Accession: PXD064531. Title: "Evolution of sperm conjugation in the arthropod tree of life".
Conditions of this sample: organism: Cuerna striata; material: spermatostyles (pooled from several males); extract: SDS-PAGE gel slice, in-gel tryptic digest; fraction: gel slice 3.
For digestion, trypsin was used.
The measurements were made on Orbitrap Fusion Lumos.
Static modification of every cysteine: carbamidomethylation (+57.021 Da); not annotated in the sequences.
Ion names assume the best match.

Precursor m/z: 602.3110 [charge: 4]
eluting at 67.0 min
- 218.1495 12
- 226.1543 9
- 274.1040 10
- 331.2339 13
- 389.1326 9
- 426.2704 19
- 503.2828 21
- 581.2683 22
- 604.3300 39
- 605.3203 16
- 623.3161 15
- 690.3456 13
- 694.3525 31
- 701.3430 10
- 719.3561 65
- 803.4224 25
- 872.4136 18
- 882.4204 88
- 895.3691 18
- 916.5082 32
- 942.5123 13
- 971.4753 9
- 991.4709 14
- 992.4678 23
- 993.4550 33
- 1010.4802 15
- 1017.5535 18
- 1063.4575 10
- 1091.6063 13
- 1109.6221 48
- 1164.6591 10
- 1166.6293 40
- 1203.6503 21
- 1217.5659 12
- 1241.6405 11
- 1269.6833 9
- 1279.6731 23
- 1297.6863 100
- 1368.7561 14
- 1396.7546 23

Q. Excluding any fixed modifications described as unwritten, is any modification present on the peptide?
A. No, none to report.

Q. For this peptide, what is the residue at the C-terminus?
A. Lysine, K.

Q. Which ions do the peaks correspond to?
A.
1297.6863: b12+
882.4204: y8+
719.3561: y7+
1109.6221: b10+
604.3300: y6+
993.4550: y9-NH3+
1396.7546: b13+
1279.6731: b12-H2O+
992.4678: y9-H2O+
503.2828: y5+
426.2704: b4+
1010.4802: y9+
1368.7561: a13+
1091.6063: b10-H2O+
331.2339: y3+
218.1495: y2+
274.1040: DTG internal
701.3430: y7-H2O+
1269.6833: a12+
226.1543: b2+
389.1326: DTGD internal

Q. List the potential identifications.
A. KPTVKPELTDMGVQYDTGDLAK
P(correct): 0.99

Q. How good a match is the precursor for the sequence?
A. Against the calculated m/z of 602.3110, the error is 0.0 ppm.

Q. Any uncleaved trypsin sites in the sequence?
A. Zero missed sites.